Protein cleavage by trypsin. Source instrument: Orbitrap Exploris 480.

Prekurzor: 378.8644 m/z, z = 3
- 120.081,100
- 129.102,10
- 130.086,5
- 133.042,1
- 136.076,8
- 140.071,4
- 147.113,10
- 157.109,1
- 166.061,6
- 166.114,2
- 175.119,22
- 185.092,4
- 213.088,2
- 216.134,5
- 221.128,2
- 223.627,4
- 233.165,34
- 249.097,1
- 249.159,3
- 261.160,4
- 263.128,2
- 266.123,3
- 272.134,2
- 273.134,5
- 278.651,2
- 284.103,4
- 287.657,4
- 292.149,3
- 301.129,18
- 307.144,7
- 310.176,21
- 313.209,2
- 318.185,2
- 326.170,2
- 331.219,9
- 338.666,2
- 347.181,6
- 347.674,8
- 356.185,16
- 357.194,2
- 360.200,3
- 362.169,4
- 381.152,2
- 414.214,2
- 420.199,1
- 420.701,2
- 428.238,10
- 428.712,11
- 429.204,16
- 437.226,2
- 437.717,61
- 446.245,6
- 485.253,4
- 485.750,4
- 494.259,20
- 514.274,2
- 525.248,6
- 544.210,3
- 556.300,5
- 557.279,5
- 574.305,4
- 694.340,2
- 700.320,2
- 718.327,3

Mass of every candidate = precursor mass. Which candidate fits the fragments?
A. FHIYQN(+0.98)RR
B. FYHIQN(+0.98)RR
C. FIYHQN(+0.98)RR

C. How many b and y ions does each candidate match? 8 for A, 8 for B and 11 for C.

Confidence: 98%
Identified fragments: Imm-F 120.081; y6++ 437.717; a2 233.165; y1 175.119; y7++ 494.259; YH internal 301.129; y5++ 356.185; y6-NH3++ 429.204; y3-H2O 428.238; y2 331.219; Imm-Y 136.076; y5-NH3++ 347.674; y3 446.245; y4-NH3 557.279; YH-CO internal 273.134; y7-NH3++ 485.750; b2 261.160; y4++ 287.657; y4 574.305; y3++ 223.627; YHQN(+0.98) internal 544.210; HQ internal 266.123; y6+++ 292.149; IYH internal 414.214; y2++ 166.114; HQN(+0.98) internal 381.152; y2-H2O 313.209; y5-NH3 694.340; N(+0.98)R internal 272.134; y1-H2O 157.109